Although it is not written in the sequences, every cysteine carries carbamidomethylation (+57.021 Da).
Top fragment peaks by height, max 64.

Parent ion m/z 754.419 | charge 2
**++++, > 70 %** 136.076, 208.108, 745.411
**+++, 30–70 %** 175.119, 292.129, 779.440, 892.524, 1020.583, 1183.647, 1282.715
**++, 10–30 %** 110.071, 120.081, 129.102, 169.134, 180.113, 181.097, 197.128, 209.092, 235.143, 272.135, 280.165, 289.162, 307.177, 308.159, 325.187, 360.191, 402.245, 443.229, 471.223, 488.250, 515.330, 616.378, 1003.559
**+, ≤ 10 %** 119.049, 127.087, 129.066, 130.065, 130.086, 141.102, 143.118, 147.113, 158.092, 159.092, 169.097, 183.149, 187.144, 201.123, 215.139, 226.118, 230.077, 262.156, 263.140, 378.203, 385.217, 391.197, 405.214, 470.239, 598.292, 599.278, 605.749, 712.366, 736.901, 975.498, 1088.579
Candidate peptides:
1. QPVYQLYTLLNR | 0.99
Modifications: none; Formula: C70H110N18O19; Backbone bonds with an ion: 10 of 11; Protein: Probable ketoamine kinase YniA (yniA, P58065); Protein positions: 253-264; Precursor neutral mass: 1506.823 Da; Stretches of unproven order: Q1-P2
Identified fragments:
  136.076 immonium Y
  158.092 y1-NH3
  169.134 internal-PV-CO
  175.119 y1
  187.144 internal-TL-CO
  197.128 internal-PV
  208.108 b2-H2O
  209.092 b2-NH3
  215.139 internal-TL
  226.118 b2
  235.143 internal-VY-CO
  263.140 internal-VY
  272.135 y2-NH3
  289.162 y2
  292.129 internal-YQ
  307.177 b3-H2O
  308.159 b3-NH3
  325.187 b3
  360.191 internal-PVY
  378.203 internal-LYT
  385.217 y3-NH3
  391.197 internal-VYQ
  402.245 y3
  405.214 internal-YQL
  470.239 b4-H2O
  471.223 b4-NH3
  488.250 b4
  515.330 y4
  598.292 b5-H2O
  599.278 b5-NH3
  616.378 y5
  712.366 b6-NH3
  745.411 precursor-H2O 2+
  779.440 y6
  892.524 y7
  975.498 b8-H2O
  1003.559 y8-NH3
  1020.583 y8
  1088.579 b9-H2O
  1183.647 y9
  1282.715 y10

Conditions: Species: Escherichia coli. Proteins were cut into peptides with trypsin. Instrument: Q Exactive; fragmentation: HCD.